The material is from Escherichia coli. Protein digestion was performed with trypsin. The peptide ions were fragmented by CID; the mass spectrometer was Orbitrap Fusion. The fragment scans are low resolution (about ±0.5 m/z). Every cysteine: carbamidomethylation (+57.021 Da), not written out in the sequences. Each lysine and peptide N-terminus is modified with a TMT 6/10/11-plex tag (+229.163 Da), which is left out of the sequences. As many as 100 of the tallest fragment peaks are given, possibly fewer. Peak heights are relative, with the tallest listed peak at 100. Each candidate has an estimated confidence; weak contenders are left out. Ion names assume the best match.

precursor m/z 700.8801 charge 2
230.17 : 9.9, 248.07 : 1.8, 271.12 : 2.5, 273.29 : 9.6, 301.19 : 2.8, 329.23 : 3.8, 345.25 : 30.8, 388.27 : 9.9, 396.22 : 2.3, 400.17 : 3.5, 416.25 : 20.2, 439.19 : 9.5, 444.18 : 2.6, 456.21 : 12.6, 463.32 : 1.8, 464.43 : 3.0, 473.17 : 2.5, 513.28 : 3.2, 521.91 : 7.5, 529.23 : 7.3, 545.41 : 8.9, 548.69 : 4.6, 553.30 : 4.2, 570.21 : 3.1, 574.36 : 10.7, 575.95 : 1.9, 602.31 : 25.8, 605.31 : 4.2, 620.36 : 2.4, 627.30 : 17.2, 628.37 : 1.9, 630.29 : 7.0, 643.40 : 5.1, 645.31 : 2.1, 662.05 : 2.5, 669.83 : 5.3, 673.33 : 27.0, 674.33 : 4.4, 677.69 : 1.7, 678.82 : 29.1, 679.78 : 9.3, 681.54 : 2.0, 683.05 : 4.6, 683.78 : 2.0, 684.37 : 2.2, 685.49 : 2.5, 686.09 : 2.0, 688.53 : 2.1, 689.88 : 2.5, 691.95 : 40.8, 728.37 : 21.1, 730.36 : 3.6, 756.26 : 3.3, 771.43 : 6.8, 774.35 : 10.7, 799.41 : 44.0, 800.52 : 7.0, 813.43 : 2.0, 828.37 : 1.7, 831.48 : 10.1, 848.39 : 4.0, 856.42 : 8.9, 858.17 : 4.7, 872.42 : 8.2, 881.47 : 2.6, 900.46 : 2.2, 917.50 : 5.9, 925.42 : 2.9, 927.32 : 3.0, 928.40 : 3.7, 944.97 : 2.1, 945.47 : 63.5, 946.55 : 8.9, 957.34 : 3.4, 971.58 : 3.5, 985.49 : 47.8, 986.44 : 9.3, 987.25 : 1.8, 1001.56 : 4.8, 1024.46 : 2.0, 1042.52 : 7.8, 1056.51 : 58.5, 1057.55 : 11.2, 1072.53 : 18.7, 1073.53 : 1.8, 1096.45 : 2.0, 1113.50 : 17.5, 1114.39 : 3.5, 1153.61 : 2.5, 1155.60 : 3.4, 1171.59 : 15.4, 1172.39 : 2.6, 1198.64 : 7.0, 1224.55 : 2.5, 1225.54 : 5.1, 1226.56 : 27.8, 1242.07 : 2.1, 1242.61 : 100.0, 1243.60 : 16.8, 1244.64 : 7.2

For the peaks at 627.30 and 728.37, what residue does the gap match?
The spacing of 101.07 matches threonine (T), whose residue mass is 101.05.

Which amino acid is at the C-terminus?
Arginine, R.

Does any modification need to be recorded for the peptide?
No, none.

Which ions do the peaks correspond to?
456.21 = y4, 570.21 = y5, 627.30 = y6, 728.37 = y7, 799.41 = y8, 400.17 = y8(2+), 985.49 = y9, 1056.51 = y10, 345.25 = b1, 416.25 = b2, 602.31 = b3, 673.33 = b4, 774.35 = b5, 831.48 = b6, 945.47 = b7, 1042.52 = b8, 1113.50 = b9, 1226.56 = b10, 271.12 = y2-NH3, 439.19 = y4-NH3, 553.30 = y5-NH3, 756.26 = b5-H2O, 813.43 = b6-H2O, 928.40 = b7-NH3, 1024.46 = b8-H2O, 1096.45 = b9-NH3, 388.27 = a2, 574.36 = a3, 645.31 = a4, 1198.64 = a10, 691.95 = precursor-H2O(2+), 628.37 = y6 isotope, 674.33 = b4 isotope, 800.52 = y8 isotope, 946.55 = b7 isotope, 986.44 = y9 isotope, 1057.55 = y10 isotope, 1114.39 = b9 isotope

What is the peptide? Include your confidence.
#1 DAWATGNPALR (0.99)

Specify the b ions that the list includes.
b1, b2, b3, b4, b5, b6, b7, b8, b9 and b10.

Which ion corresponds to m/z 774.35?
The peak at m/z 774.35 is assigned to b5, which represents the first 5 residues (DAWAT), charge 1+.

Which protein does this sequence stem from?
D-alanyl-D-alanine carboxypeptidase DacC (dacC, P08506), residues 96 to 106.